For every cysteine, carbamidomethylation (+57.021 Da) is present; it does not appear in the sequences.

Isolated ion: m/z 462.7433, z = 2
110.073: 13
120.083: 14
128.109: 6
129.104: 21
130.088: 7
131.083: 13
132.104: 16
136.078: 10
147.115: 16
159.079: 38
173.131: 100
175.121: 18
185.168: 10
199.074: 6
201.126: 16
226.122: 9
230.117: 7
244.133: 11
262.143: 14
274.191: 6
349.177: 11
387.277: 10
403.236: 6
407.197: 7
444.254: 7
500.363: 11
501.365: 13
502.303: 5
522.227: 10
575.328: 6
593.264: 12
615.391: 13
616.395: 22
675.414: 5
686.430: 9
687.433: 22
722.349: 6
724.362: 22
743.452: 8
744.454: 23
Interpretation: SIDKYN[Deamidated]AL, probability 60%
Annotated peaks: 132.104: y1, 724.362: y6, 201.126: b2, 444.254: b4, 722.349: b6, 173.131: a2, 407.197: internal DKY, 522.227: internal DKYN[Deamidated], 136.078: imm. Y

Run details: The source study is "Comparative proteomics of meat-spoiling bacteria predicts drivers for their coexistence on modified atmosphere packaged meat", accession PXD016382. The sample: material: bacterial cells; medium: meat simulation medium; time: exponential growth phase. The digesting enzyme was trypsin. Spectra from Q Exactive HF-X, fragmentation method HCD.